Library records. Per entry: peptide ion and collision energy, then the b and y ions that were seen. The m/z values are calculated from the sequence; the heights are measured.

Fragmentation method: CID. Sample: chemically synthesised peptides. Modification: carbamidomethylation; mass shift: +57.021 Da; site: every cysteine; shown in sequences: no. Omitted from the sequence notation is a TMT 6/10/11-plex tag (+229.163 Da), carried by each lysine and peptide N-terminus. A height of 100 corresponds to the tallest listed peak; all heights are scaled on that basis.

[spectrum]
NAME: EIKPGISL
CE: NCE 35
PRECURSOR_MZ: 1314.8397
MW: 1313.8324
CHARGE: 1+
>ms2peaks
- 472.297  4 (b2)
- 829.555  100 (b3)
- 843.550  13 (y6)
- 926.608  2 (b4)
- 956.634  12 (y7)
- 983.629  7 (b5)
- 1096.713  30 (b6)
- 1183.745  13 (b7)

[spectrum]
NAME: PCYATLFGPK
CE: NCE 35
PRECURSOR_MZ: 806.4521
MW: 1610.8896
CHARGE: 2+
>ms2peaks
- 376.276  32 (y1)
- 473.328  67 (y2)
- 487.254  27 (b2)
- 530.350  100 (y3)
- 563.329  2 (y8^2+)
- 643.344  2 (y9^2+)
- 650.317  32 (b3)
- 677.418  94 (y4)
- 721.354  56 (b4)
- 790.502  67 (y5)
- 822.402  47 (b5)
- 891.550  52 (y6)
- 935.486  78 (b6)
- 962.587  50 (y7)
- 1082.554  80 (b7)
- 1125.651  19 (y8)
- 1139.576  51 (b8)
- 1236.628  4 (b9)
- 1285.681  10 (y9)

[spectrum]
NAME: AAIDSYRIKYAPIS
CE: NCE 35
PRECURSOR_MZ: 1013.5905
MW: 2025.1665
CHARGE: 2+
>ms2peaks
- 301.207  6 (b1)
- 316.187  2 (y3)
- 372.244  11 (b2)
- 387.224  1 (y4)
- 485.328  8 (b3)
- 503.780  1 (b7^2+)
- 588.869  1 (y8^2+)
- 600.355  49 (b4)
- 670.400  4 (y9^2+)
- 687.387  3 (b5)
- 713.916  70 (y10^2+)
- 738.951  23 (b9^2+)
- 771.430  7 (y11^2+)
- 820.482  75 (b10^2+)
- 827.972  2 (y12^2+)
- 850.451  5 (b6)
- 856.001  69 (b11^2+)
- 863.490  7 (y13^2+)
- 904.527  42 (b12^2+)
- 907.545  11 (y6)
- 961.069  100 (b13^2+)
- 1119.636  2 (b8)
- 1176.730  3 (y8)
- 1339.794  1 (y9)
- 1426.826  41 (y10)
- 1476.894  2 (b9)
- 1541.853  6 (y11)
- 1639.957  2 (b10)
- 1654.937  2 (y12)
- 1710.994  6 (b11)
- 1725.974  4 (y13)

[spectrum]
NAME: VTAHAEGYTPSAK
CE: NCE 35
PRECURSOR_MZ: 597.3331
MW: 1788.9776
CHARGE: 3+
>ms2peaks
- 316.202  13 (y4^2+)
- 319.695  7 (b4^2+)
- 355.213  6 (b5^2+)
- 366.726  6 (y5^2+)
- 376.276  7 (y1)
- 447.313  7 (y2)
- 448.245  26 (b7^2+)
- 501.323  4 (b3)
- 529.777  31 (b8^2+)
- 534.345  9 (y3)
- 541.290  1 (y8^2+)
- 576.809  19 (y9^2+)
- 580.301  62 (b9^2+)
- 628.827  1 (b10^2+)
- 631.398  100 (y4)
- 638.382  8 (b4)
- 672.343  4 (b11^2+)
- 707.862  2 (b12^2+)
- 709.419  3 (b5)
- 732.445  17 (y5)
- 838.462  2 (b6)
- 895.509  4 (y6)
- 952.530  5 (y7)
- 1058.547  2 (b8)
- 1159.594  4 (b9)

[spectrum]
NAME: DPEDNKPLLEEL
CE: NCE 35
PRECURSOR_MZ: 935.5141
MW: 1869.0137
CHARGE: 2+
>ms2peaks
- 345.197  39 (b1)
- 442.250  1 (b2)
- 571.292  8 (b3)
- 579.314  18 (b6^2+)
- 616.355  4 (y5)
- 627.840  4 (b7^2+)
- 650.372  2 (y9^2+)
- 684.382  30 (b8^2+)
- 686.319  77 (b4)
- 713.408  12 (y6)
- 714.893  6 (y10^2+)
- 740.924  30 (b9^2+)
- 763.419  16 (y11^2+)
- 800.362  13 (b5)
- 805.445  87 (b10^2+)
- 869.967  100 (b11^2+)
- 1070.666  7 (y7)
- 1157.620  16 (b6)
- 1184.709  55 (y8)
- 1299.736  7 (y9)
- 1367.757  2 (b8)
- 1480.841  1 (b9)
- 1525.831  36 (y11)

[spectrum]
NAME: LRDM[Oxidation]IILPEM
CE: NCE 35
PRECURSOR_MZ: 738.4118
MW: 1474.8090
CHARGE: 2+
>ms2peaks
- 279.101  2 (y2)
- 343.254  3 (b1)
- 376.154  54 (y3)
- 437.755  3 (b5^2+)
- 489.238  14 (y4)
- 494.297  17 (b6^2+)
- 499.355  2 (b2)
- 550.839  56 (b7^2+)
- 567.288  9 (y9^2+)
- 599.365  11 (b8^2+)
- 602.322  3 (y5)
- 614.382  25 (b3)
- 663.886  37 (b9^2+)
- 715.406  5 (y6)
- 761.418  1 (b4)
- 862.441  4 (y7)
- 874.502  5 (b5)
- 987.586  25 (b6)
- 1100.670  100 (b7)
- 1133.569  4 (y9)

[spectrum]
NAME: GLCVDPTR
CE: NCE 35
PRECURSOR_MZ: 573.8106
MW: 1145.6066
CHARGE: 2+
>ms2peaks
- 175.119  5 (y1)
- 373.219  89 (y3)
- 374.176  16 (y6^2+)
- 400.276  2 (b2)
- 560.306  2 (b3)
- 659.375  3 (b4)
- 747.345  1 (y6)
- 774.402  100 (b5)
- 972.502  2 (b7)

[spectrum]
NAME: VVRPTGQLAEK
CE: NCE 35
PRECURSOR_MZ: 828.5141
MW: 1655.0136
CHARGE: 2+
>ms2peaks
- 329.239  17 (b1)
- 376.276  64 (y1)
- 428.307  15 (b2)
- 437.763  1 (y6^2+)
- 484.298  2 (b7^2+)
- 488.287  2 (y7^2+)
- 505.318  24 (y2)
- 536.814  4 (y8^2+)
- 540.840  4 (b8^2+)
- 576.355  26 (y3)
- 584.408  31 (b3)
- 614.864  8 (y9^2+)
- 640.880  23 (b10^2+)
- 664.398  18 (y10^2+)
- 681.461  1 (b4)
- 689.440  18 (y4)
- 782.509  7 (b5)
- 817.498  4 (y5)
- 839.530  2 (b6)
- 874.520  12 (y6)
- 967.589  13 (b7)
- 975.567  4 (y7)
- 1072.620  100 (y8)
- 1080.673  12 (b8)
- 1151.710  20 (b9)
- 1228.721  4 (y9)
- 1280.752  75 (b10)
- 1327.790  9 (y10)

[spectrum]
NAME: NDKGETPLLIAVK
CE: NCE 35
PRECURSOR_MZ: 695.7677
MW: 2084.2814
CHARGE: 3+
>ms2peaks
- 344.213  3 (b1)
- 376.276  26 (y1)
- 386.778  2 (y5^2+)
- 408.753  3 (b3^2+)
- 437.263  3 (b4^2+)
- 459.240  17 (b2)
- 475.344  35 (y2)
- 491.847  3 (y7^2+)
- 501.785  33 (b5^2+)
- 546.381  55 (y3)
- 552.308  38 (b6^2+)
- 600.835  4 (b7^2+)
- 606.892  2 (y9^2+)
- 635.403  5 (y10^2+)
- 657.377  64 (b8^2+)
- 659.465  52 (y4)
- 713.919  100 (b9^2+)
- 770.461  48 (b10^2+)
- 772.549  17 (y5)
- 805.980  59 (b11^2+)
- 814.032  26 (y11^2+)
- 816.498  1 (b3)
- 855.514  17 (b12^2+)
- 871.545  4 (y12^2+)
- 885.633  4 (y6)
- 982.686  15 (y7)
- 1002.562  4 (b5)
- 1083.734  7 (y8)
- 1103.610  8 (b6)
- 1313.747  1 (b8)
- 1426.831  1 (b9)

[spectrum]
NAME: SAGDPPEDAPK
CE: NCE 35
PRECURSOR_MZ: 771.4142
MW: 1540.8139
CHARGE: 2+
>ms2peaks
- 376.276  5 (y1)
- 388.239  1 (b2)
- 445.261  1 (b3)
- 473.328  7 (y2)
- 491.774  1 (y7^2+)
- 544.366  22 (y3)
- 560.288  100 (b4)
- 659.393  2 (y4)
- 788.435  1 (y5)
- 885.488  1 (y6)
- 982.541  76 (y7)
- 998.463  15 (b8)
- 1069.500  2 (b9)

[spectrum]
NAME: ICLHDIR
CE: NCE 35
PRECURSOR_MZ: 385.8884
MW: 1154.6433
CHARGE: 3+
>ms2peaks
- 175.119  4 (y1)
- 270.648  19 (y4^2+)
- 288.203  63 (y2)
- 327.190  2 (y5^2+)
- 343.254  5 (b1)
- 377.218  7 (b4^2+)
- 403.230  22 (y3)
- 407.205  1 (y6^2+)
- 434.731  100 (b5^2+)
- 491.273  2 (b6^2+)
- 503.285  21 (b2)
- 540.289  15 (y4)
- 616.369  24 (b3)
- 653.373  1 (y5)

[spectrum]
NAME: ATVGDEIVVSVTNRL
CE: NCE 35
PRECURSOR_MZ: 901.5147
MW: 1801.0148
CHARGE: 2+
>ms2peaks
- 301.207  20 (b1)
- 402.255  22 (b2)
- 444.269  2 (y8^2+)
- 500.811  2 (y9^2+)
- 501.323  18 (b3)
- 503.294  10 (y4)
- 558.345  14 (b4)
- 602.362  10 (y5)
- 651.357  4 (y12^2+)
- 673.372  100 (b5)
- 689.394  31 (y6)
- 751.415  4 (y14^2+)
- 788.462  39 (y7)
- 802.414  55 (b6)
- 835.967  96 (b14^2+)
- 915.498  51 (b7)
- 1000.615  33 (y9)
- 1014.567  45 (b8)
- 1113.635  41 (b9)
- 1129.658  100 (y10)
- 1200.667  8 (b10)
- 1244.684  12 (y11)
- 1301.706  47 (y12)
- 1400.783  16 (b12)
- 1501.822  24 (y14)
- 1514.826  2 (b13)

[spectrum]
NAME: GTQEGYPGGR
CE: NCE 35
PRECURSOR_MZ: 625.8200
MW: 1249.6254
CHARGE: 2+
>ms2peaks
- 287.192  6 (b1)
- 289.162  1 (y3)
- 368.175  3 (y7^2+)
- 386.215  27 (y4)
- 388.239  6 (b2)
- 516.298  24 (b3)
- 549.278  6 (y5)
- 606.299  72 (y6)
- 645.341  46 (b4)
- 702.362  30 (b5)
- 735.342  11 (y7)
- 863.401  9 (y8)
- 865.425  100 (b6)
- 962.478  1 (b7)
- 964.448  8 (y9)
- 1019.500  5 (b8)
- 1076.521  16 (b9)

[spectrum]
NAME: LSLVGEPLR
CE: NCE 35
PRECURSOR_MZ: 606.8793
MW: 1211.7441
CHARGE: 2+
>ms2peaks
- 175.119  7 (y1)
- 288.203  2 (y2)
- 343.254  13 (b1)
- 385.256  65 (y3)
- 430.286  12 (b2)
- 435.756  1 (y8^2+)
- 514.298  3 (y4)
- 543.370  20 (b3)
- 571.320  17 (y5)
- 642.439  20 (b4)
- 670.388  17 (y6)
- 699.460  11 (b5)
- 783.472  12 (y7)
- 828.503  100 (b6)
- 870.504  25 (y8)
- 925.556  4 (b7)
- 1038.640  23 (b8)